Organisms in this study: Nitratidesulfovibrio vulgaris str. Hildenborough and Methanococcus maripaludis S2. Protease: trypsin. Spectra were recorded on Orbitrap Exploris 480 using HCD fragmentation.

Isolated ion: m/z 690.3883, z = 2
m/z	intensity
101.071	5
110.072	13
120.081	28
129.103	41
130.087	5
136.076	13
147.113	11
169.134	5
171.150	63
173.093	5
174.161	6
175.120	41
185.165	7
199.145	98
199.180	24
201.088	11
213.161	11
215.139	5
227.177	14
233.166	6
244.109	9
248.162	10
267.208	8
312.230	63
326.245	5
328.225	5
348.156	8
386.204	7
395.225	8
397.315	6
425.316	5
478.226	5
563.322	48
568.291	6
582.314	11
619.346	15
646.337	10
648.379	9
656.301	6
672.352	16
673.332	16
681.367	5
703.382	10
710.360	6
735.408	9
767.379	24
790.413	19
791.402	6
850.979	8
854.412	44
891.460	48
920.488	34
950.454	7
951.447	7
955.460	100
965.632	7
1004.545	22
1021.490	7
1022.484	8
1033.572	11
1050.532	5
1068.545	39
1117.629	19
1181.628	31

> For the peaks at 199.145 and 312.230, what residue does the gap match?
Taking the difference yields 113.085, in agreement with leucine or isoleucine (L/I), residue mass 113.084.

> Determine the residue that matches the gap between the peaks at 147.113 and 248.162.
Observed 101.049, residue mass 101.048, matched to threonine (T).

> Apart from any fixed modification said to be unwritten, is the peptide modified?
Yes, modified as follows: oxidation on M8.

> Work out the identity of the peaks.
| m/z | ion |
|---|---|
| 147.113 | y1 |
| 248.162 | y2 |
| 563.322 | y5 |
| 710.360 | y6 |
| 767.379 | y7 |
| 854.412 | y8 |
| 955.460 | y9 |
| 1068.545 | y10 |
| 1181.628 | y11 |
| 199.145 | b2 |
| 312.230 | b3 |
| 425.316 | b4 |
| 129.103 | y1-H2O |
| 130.087 | y1-NH3 |
| 703.382 | y7-CH4SO |
| 790.413 | y8-CH4SO |
| 891.460 | y9-CH4SO |
| 1004.545 | y10-CH4SO |
| 1050.532 | y10-H2O |
| 1117.629 | y11-CH4SO |
| 582.314 | y11-H2O²⁺ |
| 171.150 | a2 |
| 185.165 | internal VL-CO |
| 199.180 | internal LL-CO |
| 213.161 | internal VL |
| 215.139 | internal LT |
| 227.177 | internal LL |
| 326.245 | internal VLL |
| 328.225 | internal LLT |
| 120.081 | immonium F |

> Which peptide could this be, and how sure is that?
VVLLTSGM(ox)PAFTK (99%)

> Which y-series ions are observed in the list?
y1, y2, y5, y6, y7, y8, y9, y10 and y11.

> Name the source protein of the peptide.
Carboxymuconolactone decarboxylase-like domain-containing protein (MMP1156, Q6LY37, Methanococcus maripaludis), residues 84 to 96.

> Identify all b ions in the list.
b2, b3 and b4.